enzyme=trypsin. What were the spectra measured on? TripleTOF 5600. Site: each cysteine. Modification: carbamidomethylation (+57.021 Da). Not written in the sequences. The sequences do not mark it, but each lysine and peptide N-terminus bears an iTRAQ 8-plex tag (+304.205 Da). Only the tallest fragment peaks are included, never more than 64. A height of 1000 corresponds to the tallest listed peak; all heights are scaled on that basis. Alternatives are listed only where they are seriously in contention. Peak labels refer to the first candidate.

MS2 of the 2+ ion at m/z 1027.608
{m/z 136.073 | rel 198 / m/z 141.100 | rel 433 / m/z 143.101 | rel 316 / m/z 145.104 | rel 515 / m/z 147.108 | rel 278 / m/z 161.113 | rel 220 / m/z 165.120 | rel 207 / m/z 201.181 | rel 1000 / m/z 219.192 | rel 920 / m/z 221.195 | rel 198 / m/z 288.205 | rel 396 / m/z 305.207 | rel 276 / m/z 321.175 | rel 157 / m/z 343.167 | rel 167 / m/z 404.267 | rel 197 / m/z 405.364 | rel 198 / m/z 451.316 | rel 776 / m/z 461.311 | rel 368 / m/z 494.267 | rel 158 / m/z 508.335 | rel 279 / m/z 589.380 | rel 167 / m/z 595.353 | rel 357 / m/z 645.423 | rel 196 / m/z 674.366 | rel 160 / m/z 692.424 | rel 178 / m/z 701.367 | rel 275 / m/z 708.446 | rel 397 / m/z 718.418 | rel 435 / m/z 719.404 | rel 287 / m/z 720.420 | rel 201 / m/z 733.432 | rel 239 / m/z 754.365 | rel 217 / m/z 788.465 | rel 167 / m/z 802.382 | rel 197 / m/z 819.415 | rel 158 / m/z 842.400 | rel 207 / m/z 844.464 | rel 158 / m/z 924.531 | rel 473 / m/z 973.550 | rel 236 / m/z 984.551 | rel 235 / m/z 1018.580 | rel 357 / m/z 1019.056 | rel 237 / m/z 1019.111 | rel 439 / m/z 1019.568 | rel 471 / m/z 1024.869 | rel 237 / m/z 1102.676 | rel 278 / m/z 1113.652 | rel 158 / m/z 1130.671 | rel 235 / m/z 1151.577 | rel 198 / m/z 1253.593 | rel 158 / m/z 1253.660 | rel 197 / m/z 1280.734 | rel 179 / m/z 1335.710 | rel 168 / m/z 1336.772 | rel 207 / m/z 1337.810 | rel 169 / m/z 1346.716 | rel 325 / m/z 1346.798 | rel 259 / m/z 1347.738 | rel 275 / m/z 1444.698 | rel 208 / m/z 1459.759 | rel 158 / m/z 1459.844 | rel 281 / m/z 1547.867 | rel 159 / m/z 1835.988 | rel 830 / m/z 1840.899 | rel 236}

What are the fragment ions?
451.316 y1; 924.531 y6; 718.418 b3; 708.446 y4; 461.311 b1; 1018.580 parent-H2O++; 1346.716 b8; 1459.844 b9; 508.335 y2; 1130.671 b6; 1336.772 y9; 589.380 b2; 1113.652 b6-NH3

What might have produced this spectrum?
1. RQEWLLSELSGK, near certain

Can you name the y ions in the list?
y1, y2, y4, y6 and y9.